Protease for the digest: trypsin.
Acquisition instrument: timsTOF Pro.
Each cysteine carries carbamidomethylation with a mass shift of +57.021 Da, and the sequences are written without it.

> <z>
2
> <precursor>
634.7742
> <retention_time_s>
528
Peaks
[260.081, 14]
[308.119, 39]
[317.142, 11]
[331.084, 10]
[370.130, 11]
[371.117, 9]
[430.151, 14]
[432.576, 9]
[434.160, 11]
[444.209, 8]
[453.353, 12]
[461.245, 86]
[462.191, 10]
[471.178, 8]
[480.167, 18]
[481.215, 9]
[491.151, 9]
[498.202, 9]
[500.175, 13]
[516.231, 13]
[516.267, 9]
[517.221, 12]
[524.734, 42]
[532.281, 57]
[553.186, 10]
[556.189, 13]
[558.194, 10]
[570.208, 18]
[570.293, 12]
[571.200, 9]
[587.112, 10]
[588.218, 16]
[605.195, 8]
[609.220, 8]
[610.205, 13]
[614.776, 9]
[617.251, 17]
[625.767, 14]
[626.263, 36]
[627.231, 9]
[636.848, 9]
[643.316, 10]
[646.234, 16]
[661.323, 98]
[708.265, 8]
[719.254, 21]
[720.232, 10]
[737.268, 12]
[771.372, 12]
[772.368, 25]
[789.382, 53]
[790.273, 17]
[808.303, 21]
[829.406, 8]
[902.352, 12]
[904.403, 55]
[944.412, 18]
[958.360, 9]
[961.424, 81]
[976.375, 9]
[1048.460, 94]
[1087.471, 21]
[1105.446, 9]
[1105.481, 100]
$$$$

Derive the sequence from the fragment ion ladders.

The 2+ precursor ion, m/z 634.7742, has neutral mass 1267.534 Da.

Reading from the C-terminal end, the y series starts at water plus a proton (19.018):
y ion 461.245: +442.227 = a gap that this step does not resolve
y ion 532.281: +71.036 = A
y ion 661.323: +129.042 = E
y ion 789.382: +128.059 = Q
y ion 904.403: +115.021 = D
y ion 961.424: +57.021 = G
y ion 1048.460: +87.036 = S
y ion 1105.481: +57.021 = G
MH+ exceeds the last y ion by 163.06, corresponding to Y

Reading from the N-terminal end, the b series starts at a proton (1.007):
b ion 308.119: +307.112 = a gap, perhaps C(+57.02) + F
b ion 480.167: +172.048 = a gap, perhaps D + G
b ion 737.268: +257.101 = a gap, perhaps A + W, or C(+57.02) + P, or E + Q
b ion 808.303: +71.035 = A
MH+ minus water minus the last b ion: 442.23 = a gap that this step does not resolve

These steps get as far as YGSGDQEA<gap 442.227>, leaving the gaps open.

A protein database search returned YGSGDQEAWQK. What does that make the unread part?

442.227: WQK, 442.233 by calculation
The whole peptide comes to 1267.547 Da, against 1267.534 measured.

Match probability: 99%
Fragment ions: 461.245: y3 | 532.281: y4 | 661.323: y5 | 789.382: y6 | 904.403: y7 | 961.424: y8 | 481.215: y8++ | 1048.460: y9 | 524.734: y9++ | 1105.481: y10 | 308.119: b3 | 480.167: b5 | 737.268: b7 | 808.303: b8 | 643.316: y5-H2O | 771.372: y6-H2O | 944.412: y8-NH3 | 1087.471: y10-H2O | 719.254: b7-H2O | 720.232: b7-NH3 | 976.375: b9-H2O | 625.767: prec-H2O++ | 626.263: prec-NH3++ | 430.151: int GDQE